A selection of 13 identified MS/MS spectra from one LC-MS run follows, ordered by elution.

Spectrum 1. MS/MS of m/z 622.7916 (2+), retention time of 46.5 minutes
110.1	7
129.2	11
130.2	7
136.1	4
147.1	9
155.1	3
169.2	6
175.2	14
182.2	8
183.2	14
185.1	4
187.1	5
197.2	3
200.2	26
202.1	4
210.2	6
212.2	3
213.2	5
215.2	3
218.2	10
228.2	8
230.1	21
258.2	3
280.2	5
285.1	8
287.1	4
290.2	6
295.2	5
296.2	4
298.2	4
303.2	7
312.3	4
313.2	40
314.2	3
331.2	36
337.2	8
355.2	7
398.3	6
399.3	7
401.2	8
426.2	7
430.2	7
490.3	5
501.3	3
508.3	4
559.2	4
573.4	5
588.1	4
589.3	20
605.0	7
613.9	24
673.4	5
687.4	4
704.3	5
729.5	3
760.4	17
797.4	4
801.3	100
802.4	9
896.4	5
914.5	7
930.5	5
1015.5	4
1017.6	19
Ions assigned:
- 175.2: y1
- 202.1: a2
- 212.2: b2-H2O
- 213.2: b2-NH3
- 230.1: b2
- 290.2: y2
- 295.2: y5++
- 303.2: a3
- 313.2: b3-H2O
- 331.2: b3
- 426.2: b4-H2O
- 490.3: y4
- 508.3: y9++
- 589.3: y5
- 613.9: precursor-H2O++
- 687.4: y6-NH3
- 704.3: y6
- 801.3: y7
- 802.4: y7 iso1
- 896.4: y8-H2O
- 914.5: y8
- 1015.5: y9
Best match: DNTLPDVAEDR [near certain]
Elemental formula: C50H81N15O22 | Neutral mass: 1243.569 Da

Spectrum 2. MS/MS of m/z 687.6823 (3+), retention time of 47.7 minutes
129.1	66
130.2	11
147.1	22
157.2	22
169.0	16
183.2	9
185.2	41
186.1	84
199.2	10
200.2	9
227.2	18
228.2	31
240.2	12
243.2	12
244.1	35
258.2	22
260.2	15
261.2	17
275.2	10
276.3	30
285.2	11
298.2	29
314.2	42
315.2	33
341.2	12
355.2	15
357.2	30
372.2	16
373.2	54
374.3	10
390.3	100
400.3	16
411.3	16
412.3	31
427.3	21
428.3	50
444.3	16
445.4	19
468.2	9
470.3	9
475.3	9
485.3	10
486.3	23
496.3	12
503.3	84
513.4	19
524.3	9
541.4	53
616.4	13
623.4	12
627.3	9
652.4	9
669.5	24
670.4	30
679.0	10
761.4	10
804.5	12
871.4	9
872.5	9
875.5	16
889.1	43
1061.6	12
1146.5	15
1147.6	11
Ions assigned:
- 129.1: y1-H2O
- 147.1: y1
- 169.0: b2-NH3
- 186.1: b2
- 258.2: y2-NH3
- 275.2: y2
- 285.2: b3
- 412.3: y12+++
- 475.3: y4
- 804.5: y7
- 875.5: y8
- 889.1: y17++
- 1061.6: y10
Best match: ANVPESTETASVATIDAEKK [very likely]
Elemental formula: C86H145N23O35 | Neutral mass: 2060.025 Da

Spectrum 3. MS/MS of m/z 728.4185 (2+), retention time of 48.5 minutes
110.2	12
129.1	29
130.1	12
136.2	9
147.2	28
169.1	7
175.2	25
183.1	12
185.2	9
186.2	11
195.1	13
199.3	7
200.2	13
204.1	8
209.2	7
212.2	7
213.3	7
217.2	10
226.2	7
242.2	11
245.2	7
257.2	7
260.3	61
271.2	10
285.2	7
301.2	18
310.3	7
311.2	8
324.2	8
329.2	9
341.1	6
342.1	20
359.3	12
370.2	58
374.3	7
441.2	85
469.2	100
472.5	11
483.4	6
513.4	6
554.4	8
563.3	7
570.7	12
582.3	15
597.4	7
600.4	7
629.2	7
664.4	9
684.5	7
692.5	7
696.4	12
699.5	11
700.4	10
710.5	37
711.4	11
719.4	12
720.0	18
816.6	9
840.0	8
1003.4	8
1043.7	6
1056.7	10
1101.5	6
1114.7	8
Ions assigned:
- 175.2: y1
- 183.1: b2-NH3
- 200.2: b2
- 271.2: b3
- 285.2: y2-H2O
- 324.2: b4-H2O
- 342.1: b4
- 629.2: y12++
- 719.4: precursor-H2O++
- 816.6: y7
- 1043.7: y9
- 1114.7: y10
Best match: AQAAANIAELTVKR [very likely]
Elemental formula: C62H110N20O20 | Neutral mass: 1454.822 Da

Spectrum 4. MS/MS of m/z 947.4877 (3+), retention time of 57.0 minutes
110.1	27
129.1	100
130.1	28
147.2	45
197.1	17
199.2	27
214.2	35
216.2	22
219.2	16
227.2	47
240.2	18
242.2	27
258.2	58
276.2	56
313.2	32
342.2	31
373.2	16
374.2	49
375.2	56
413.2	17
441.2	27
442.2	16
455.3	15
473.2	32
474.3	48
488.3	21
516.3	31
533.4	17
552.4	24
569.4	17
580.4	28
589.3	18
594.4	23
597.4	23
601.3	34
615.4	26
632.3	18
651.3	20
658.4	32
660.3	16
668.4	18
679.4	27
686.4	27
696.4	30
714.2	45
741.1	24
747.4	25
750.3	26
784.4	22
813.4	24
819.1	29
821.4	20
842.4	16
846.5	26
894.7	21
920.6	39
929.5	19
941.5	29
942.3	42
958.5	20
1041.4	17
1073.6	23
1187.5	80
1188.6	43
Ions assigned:
- 110.1: Imm-H
- 129.1: y1-H2O
- 147.2: y1
- 214.2: a2
- 242.2: b2
- 258.2: y2-H2O
- 276.2: y2
- 313.2: b3
- 374.2: y7++
- 375.2: y3
- 474.3: y4
- 589.3: y5
- 594.4: y11++
- 597.4: b5
- 658.4: y12++
- 660.3: y6
- 668.4: a6 or y18+++
- 679.4: b6-NH3
- 696.4: b6
- 714.2: b13++
- 747.4: y7
- 750.3: b7-NH3
- 821.4: b8-NH3
- 846.5: y8
- 894.7: y16++
- 941.5: precursor-H2O+++
- 958.5: y17++
- 1187.5: y11
- 1188.6: y11 iso1
Best match: QLAM(+15.99)HVAASKPEFVKPEDVSADVVEK [near certain]
Elemental formula: C125H202N32O41S | Neutral mass: 2839.441 Da

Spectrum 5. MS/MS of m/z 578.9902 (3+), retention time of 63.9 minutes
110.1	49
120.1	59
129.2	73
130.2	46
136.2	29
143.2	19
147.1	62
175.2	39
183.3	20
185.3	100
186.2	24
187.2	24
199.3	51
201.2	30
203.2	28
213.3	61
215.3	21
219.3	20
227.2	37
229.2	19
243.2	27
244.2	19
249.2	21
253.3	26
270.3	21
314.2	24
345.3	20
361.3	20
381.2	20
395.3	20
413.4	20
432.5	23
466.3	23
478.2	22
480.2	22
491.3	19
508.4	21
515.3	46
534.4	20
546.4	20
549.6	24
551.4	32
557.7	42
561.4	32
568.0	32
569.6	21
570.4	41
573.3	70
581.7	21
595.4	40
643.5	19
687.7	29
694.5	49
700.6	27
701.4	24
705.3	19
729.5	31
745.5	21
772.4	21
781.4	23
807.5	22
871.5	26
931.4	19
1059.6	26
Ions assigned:
- 110.1: Imm-H
- 129.2: y1-H2O
- 147.1: y1
- 243.2: y2-NH3
- 253.3: b2-NH3
- 270.3: b2
- 361.3: y3
- 381.2: y10+++
- 395.3: b7-H2O++
- 478.2: b8++
- 480.2: b4
- 595.4: b5
- 694.5: b6
- 729.5: b13-H2O++
- 781.4: y7
- 807.5: b7
Best match: LRPLDVIM(+15.99)AHPDTLK [near certain]
Elemental formula: C77H131N21O22S | Source protein: Uncharacterized protein (SPN3US_0007, G5DEA0) | Taxon: Salmonella phage | Neutral mass: 1733.949 Da

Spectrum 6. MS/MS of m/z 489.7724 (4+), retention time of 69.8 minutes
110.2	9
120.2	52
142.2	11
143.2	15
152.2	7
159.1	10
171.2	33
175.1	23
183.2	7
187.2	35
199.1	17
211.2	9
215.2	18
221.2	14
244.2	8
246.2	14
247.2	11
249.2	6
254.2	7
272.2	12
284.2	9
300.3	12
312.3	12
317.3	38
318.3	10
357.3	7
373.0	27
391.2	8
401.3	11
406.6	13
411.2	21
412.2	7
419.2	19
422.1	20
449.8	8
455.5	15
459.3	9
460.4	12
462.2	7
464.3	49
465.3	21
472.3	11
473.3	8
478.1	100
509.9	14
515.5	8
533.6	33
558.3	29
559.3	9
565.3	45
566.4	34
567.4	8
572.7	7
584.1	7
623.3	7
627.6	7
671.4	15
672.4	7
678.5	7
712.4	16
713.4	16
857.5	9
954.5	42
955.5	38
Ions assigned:
- 110.2: Imm-H
- 120.2: Imm-F
- 159.1: y3++
- 171.2: a2
- 175.1: y1
- 199.1: b2
- 246.2: y2
- 272.2: a3
- 317.3: y3
- 357.3: b4
- 464.3: y4
- 465.3: y4 iso1
- 472.3: b5 or y12+++
- 509.9: b10++
- 565.3: y5
- 712.4: y6
Best match: TPTGDAIHKPLIFTFAAR [near certain]
Elemental formula: C91H142N24O24 | Source protein: Putative tail sheath protein (SPN3US_0256, G5DEZ9) | Taxon: Salmonella phage | Neutral mass: 1955.060 Da

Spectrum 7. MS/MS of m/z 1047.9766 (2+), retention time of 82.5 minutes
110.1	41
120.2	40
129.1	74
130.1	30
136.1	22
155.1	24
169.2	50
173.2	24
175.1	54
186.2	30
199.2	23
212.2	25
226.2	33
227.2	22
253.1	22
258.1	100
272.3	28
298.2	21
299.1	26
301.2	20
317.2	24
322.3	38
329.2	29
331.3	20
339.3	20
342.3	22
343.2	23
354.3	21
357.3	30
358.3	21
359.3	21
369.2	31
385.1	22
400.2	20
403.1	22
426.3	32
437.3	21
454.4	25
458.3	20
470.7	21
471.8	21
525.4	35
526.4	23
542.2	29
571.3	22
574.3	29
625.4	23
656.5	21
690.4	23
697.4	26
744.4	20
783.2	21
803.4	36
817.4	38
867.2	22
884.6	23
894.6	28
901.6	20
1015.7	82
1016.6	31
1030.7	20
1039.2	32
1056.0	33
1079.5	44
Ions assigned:
- 120.2: Imm-F
- 175.1: y1
- 258.1: b3
- 322.3: y2
- 329.2: a4
- 339.3: b4-H2O
- 357.3: b4
- 437.3: y3
- 454.4: b5-NH3
- 525.4: b6-NH3
- 542.2: b6
- 697.4: y5
- 867.2: y7
- 901.6: b9
- 1039.2: precursor-H2O++
- 1079.5: y9
Best match: AADVNAMLDDPDAVFIDM(+15.99)R [near certain]
Elemental formula: C88H139N23O32S2 | Neutral mass: 2093.939 Da

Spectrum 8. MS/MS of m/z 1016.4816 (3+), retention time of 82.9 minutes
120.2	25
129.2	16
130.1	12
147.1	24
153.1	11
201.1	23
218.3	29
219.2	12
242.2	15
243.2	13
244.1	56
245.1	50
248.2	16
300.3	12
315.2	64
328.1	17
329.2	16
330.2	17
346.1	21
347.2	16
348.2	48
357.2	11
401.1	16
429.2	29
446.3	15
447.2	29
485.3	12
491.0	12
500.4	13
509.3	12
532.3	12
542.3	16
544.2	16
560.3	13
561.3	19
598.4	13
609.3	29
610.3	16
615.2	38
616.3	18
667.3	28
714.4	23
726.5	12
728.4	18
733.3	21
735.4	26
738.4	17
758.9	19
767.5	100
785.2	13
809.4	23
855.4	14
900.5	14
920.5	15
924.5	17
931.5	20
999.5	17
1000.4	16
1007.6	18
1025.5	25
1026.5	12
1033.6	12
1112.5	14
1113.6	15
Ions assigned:
- 120.2: Imm-F
- 147.1: y1
- 201.1: b2
- 248.2: y2
- 348.2: b3
- 429.2: b4-H2O
- 447.2: b4
- 532.3: a5
- 542.3: b5-H2O
- 560.3: b5
- 610.3: y5
- 667.3: y6
- 728.4: b7-H2O
- 738.4: y7
- 767.5: y14++
- 809.4: y8
- 924.5: y9
- 931.5: b9
- 1025.5: y10
- 1026.5: y10 iso1
Best match: EAFVLADGQNELQVPM(+15.99)TYTDAAGNTFTK [near certain]
Elemental formula: C133H203N33O47S | Neutral mass: 3046.423 Da

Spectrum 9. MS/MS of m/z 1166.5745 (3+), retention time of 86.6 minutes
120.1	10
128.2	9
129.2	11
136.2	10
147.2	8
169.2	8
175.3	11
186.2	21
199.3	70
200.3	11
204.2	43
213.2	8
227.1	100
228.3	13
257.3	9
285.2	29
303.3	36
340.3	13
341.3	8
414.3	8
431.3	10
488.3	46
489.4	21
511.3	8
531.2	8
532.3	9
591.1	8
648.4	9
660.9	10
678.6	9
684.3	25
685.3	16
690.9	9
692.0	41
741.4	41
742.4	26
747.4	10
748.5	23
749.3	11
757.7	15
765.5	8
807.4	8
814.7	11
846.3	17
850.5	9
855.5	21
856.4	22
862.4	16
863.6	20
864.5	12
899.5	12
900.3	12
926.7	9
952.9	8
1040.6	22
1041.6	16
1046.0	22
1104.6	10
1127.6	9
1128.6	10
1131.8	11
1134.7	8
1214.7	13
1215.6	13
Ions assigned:
- 120.1: Imm-F
- 129.2: y1-H2O
- 136.2: Imm-Y
- 147.2: y1
- 199.3: a2
- 204.2: y2
- 227.1: b2
- 285.2: y3-H2O
- 303.3: y3
- 340.3: b3
- 431.3: y4
- 488.3: y5
- 684.3: y7
- 741.4: y8
- 850.5: b8
- 855.5: y9
- 1040.6: y11
- 1041.6: y11 iso1
- 1127.6: y12
- 1214.7: y13
Best match: LILPDQGLHVDGGQYDMVNAFSSGQNGPVGQVGK [very likely]
Elemental formula: C152H237N43O50S | Source protein: Putative virion structural protein 24 (SPN3US_0255, G5DEZ8) | Taxon: Salmonella phage | Neutral mass: 3496.702 Da

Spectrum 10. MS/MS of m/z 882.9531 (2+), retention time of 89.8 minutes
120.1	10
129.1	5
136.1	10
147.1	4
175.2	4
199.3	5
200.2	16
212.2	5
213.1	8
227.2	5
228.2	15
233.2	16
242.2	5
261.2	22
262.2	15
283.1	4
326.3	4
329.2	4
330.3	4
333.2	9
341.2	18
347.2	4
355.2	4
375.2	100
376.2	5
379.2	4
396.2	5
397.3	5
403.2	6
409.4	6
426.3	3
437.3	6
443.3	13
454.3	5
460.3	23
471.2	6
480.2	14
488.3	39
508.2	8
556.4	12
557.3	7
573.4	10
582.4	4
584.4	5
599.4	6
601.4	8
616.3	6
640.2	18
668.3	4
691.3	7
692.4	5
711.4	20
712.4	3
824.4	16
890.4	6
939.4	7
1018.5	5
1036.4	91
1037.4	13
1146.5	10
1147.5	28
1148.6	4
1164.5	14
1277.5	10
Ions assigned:
- 120.1: Imm-F
- 129.1: y1-H2O
- 147.1: y1
- 233.2: a2
- 261.2: b2
- 333.2: y3
- 347.2: a3
- 375.2: b3
- 376.2: b3 iso1
- 460.3: a4
- 471.2: b4-NH3
- 480.2: y4
- 488.3: b4
- 573.4: a5
- 584.4: b5-NH3
- 601.4: b5
- 640.2: y5
- 711.4: y6
- 824.4: y7
- 939.4: y8
- 1018.5: y9-H2O
- 1036.4: y9
- 1037.4: y9 iso1
- 1146.5: y10-H2O
- 1147.5: y10-NH3
- 1148.6: y10-NH3 iso1
- 1164.5: y10
- 1277.5: y11
Best match: LFNLIQPDIAC(+57.02)FGEK [near certain]
Elemental formula: C81H125N19O23S | Neutral mass: 1763.892 Da

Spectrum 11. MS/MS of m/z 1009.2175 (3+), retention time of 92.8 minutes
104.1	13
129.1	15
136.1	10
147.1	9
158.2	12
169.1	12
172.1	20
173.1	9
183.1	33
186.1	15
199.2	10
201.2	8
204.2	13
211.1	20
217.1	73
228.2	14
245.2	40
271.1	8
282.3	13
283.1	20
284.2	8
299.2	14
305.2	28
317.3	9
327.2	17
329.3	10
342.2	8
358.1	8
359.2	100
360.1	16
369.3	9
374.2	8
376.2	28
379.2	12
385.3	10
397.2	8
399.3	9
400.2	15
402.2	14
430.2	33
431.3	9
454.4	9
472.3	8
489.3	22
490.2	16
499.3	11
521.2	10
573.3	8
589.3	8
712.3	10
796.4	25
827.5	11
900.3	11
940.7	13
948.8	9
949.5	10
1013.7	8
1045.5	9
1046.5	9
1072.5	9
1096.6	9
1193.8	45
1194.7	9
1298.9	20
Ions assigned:
- 104.1: Imm-M
- 136.1: Imm-Y
- 147.1: y1
- 186.1: y2-H2O
- 204.2: y2
- 217.1: a2
- 245.2: b2
- 305.2: y3
- 342.2: b3-NH3
- 359.2: b3
- 360.1: b3 iso1
- 376.2: y4
- 402.2: a4 or y8++
- 430.2: b4
- 431.3: b4 iso1
- 472.3: y5-NH3
- 489.3: y5
- 499.3: a5
- 796.4: y22+++
- 1045.5: y10
- 1193.8: y22++
- 1298.9: y24++
Best match: MINAPLPTYQTLIVRPGDLEQSVLATGK [very likely]
Elemental formula: C135H225N35O41S | Neutral mass: 3024.631 Da

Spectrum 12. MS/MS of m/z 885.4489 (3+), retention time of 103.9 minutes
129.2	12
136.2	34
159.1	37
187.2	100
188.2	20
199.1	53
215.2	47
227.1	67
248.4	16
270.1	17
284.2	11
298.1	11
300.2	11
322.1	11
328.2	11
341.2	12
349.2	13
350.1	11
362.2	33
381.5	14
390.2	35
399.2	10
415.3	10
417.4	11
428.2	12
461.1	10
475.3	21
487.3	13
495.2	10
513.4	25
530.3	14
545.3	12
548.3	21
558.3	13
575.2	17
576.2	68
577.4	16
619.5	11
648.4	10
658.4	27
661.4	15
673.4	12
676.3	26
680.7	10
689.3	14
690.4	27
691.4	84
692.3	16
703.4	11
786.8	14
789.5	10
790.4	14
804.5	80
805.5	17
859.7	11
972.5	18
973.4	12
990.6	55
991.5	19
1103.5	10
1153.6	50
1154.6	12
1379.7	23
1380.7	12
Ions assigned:
- 136.2: Imm-Y
- 159.1: Imm-W
- 187.2: a2
- 215.2: b2
- 300.2: a3
- 328.2: b3
- 362.2: y3
- 475.3: y4
- 513.4: b5
- 558.3: y5-H2O
- 576.2: y5
- 577.4: y5 iso1
- 648.4: a6
- 658.4: b6-H2O
- 673.4: y6-H2O
- 676.3: b6
- 690.4: y11++
- 691.4: y6
- 692.3: y6 iso1
- 789.5: b7
- 804.5: y7
- 805.5: y7 iso1
- 972.5: y8-H2O
- 973.4: y8-H2O iso1
- 990.6: y8
- 991.5: y8 iso1
- 1103.5: b10
- 1153.6: y9
- 1154.6: y9 iso1
- 1379.7: y11
- 1380.7: y11 iso1
Best match: TILGQYIQADTAPEYWLDTLNTK [near certain]
Elemental formula: C121H184N28O39 | Source protein: DUF4376 domain-containing protein (SPN3US_0161, G5DEQ4) | Taxon: Salmonella phage | Neutral mass: 2653.325 Da

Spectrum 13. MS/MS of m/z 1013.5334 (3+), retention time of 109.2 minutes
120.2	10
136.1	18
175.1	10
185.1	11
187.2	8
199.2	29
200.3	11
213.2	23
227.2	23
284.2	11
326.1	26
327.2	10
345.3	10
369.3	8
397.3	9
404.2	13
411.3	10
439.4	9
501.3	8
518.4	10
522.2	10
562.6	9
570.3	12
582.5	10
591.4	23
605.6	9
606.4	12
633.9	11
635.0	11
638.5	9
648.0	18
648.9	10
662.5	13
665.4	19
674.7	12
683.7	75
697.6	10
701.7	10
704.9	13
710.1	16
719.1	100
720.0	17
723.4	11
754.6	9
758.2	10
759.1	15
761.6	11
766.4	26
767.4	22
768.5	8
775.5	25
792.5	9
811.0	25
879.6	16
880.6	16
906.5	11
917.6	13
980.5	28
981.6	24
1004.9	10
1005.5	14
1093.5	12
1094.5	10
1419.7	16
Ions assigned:
- 120.2: Imm-F
- 136.1: Imm-Y
- 199.2: a2
- 227.2: b2
- 404.2: y4
- 518.4: y5
- 591.4: b10++
- 648.0: b11++
- 665.4: y6
- 683.7: b12++
- 719.1: b13++
- 766.4: y7
- 775.5: b14++
- 811.0: b15++
- 879.6: y8
- 980.5: y9
- 1093.5: y10
Best match: ILYDDAEHHSIAALAPDLLTITFNGLSK [near certain]
Elemental formula: C138H216N34O43 | Neutral mass: 3037.578 Da

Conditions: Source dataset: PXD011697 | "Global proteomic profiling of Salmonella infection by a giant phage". Biological source: Salmonella phage SPN3US. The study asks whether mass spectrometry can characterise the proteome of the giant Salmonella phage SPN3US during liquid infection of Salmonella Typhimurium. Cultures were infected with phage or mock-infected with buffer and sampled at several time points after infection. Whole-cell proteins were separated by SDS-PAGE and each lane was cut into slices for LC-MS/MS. Conditions of this sample: material: cells; medium: M9CA medium with glucose. Peptides were produced with trypsin as the protease. The experiment used Orbitrap Fusion Lumos as its mass spectrometer. Fragment masses are of low resolution, good to about 0.5 m/z.